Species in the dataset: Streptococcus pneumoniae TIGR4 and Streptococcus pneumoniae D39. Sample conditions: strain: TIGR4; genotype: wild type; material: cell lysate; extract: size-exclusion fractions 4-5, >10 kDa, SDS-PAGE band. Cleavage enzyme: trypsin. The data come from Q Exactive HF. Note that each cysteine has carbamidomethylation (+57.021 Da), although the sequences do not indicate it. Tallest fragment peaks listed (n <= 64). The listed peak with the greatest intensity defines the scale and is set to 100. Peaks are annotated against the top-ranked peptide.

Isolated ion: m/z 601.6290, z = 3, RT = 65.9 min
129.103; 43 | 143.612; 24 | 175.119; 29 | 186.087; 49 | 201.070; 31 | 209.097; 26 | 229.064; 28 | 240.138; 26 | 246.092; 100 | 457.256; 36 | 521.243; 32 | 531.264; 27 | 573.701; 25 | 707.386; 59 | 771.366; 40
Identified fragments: 175.119 -> y1, 521.243 -> y5, 246.092 -> b2, 229.064 -> b2-NH3
Best match: MNIGQVM[+15.9949]ELHLGM[+15.9949]AAR
Estimated probability: 60%
Also possible: nothing close